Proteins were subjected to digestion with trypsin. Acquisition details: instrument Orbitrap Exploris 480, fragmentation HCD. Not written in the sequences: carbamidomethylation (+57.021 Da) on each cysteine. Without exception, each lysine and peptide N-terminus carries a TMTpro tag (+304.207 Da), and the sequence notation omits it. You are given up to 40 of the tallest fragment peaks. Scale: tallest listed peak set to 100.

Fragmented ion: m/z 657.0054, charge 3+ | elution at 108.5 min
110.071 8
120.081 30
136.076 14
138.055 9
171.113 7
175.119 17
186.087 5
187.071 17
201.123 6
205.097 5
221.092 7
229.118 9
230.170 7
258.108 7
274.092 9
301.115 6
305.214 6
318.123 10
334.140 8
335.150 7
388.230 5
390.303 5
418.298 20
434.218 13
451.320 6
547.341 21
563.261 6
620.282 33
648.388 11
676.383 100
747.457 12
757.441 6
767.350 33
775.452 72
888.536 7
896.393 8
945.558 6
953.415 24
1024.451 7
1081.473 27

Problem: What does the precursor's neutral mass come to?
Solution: 1967.994 Da; that is (m/z − 1.00728) times 3.

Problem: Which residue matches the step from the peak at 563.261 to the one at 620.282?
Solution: gap=57.021; residue=glycine (G); residue mass=57.021

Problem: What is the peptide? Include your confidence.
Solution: IEEVIGAGEFGEVCR, probability 99%

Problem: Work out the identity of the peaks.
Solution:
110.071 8 ?
120.081 30 imm F
136.076 14 ?
138.055 9 ?
171.113 7 internal-IG
175.119 17 y1
186.087 5 internal-GAG
187.071 17 internal-GE
201.123 6 internal-EV-CO
205.097 5 internal-FG
221.092 7 ?
229.118 9 internal-EV
230.170 7 ?
258.108 7 internal-AGE
274.092 9 ?
301.115 6 ?
305.214 6 cleaved tag
318.123 10 y2-NH3
334.140 8 internal-GEF
335.150 7 y2
388.230 5 ?
390.303 5 a1
418.298 20 b1
434.218 13 y3
451.320 6 ?
547.341 21 b2
563.261 6 y4
620.282 33 y5
648.388 11 a3
676.383 100 b3
747.457 12 a4
757.441 6 b4-H2O
767.350 33 y6
775.452 72 b4
888.536 7 b5
896.393 8 y7
945.558 6 b6
953.415 24 y8
1024.451 7 y9
1081.473 27 y10

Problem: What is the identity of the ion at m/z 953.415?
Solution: For m/z 953.415, the assignment is y8: the last 8 residues (GEFGEVCR), charge 1+.

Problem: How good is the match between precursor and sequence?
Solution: The error is -0.2 ppm, given a calculated m/z of 657.0055.